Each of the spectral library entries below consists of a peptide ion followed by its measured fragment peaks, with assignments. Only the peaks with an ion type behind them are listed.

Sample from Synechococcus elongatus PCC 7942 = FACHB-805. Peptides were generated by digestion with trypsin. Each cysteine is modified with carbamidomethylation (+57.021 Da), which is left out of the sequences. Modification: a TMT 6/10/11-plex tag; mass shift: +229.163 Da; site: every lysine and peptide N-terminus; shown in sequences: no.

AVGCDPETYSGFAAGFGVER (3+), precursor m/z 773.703
112.087 <4.7> "R-NH3 immonium"
120.081 <25.9> "F immonium"
136.076 <90.1> "Y immonium"
158.093 <7.1> "y1-NH3"
175.119 <39.7> "y1"
230.171 <23.5> "cleaved tag"
273.212 <6.2> "a1"
287.135 <4.8> "y2-NH3"
292.129 <5.8> "internal-SGF"
301.207 <22.7> "b1"
310.140 <21.9> "internal-PET-H2O"
328.150 <7.4> "internal-PET"
400.276 <12.5> "b2"
457.297 <6.7> "b3"
460.251 <6.9> "y4"
607.320 <4.7> "y5"
617.328 <10.6> "b4"
664.341 <21.8> "y6"
732.355 <100.0> "b5"
735.379 <22.2> "y7"
806.416 <22.4> "y8"
930.456 <4.3> "a7"
953.484 <10.4> "y9"
958.451 <17.7> "b7"
1010.505 <19.8> "y10"
1041.488 <16.0> "b8-H2O"
1059.499 <6.9> "b8"
1097.539 <19.9> "y11"
1260.603 <6.3> "y12"
Certainty: 99%

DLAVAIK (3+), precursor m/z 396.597
230.170 <68.1> "cleaved tag"
245.181 <20.8> "y2++"
317.202 <5.4> "a1"
345.197 <35.2> "b1"
376.276 <85.9> "y1"
430.286 <12.2> "a2"
458.281 <51.2> "b2"
489.360 <31.2> "y2"
501.323 <14.9> "a3"
529.319 <100.0> "b3"
560.397 <25.9> "y3"
600.391 <8.7> "a4"
628.386 <31.6> "b4"
699.423 <9.8> "b5"
Certainty: 99%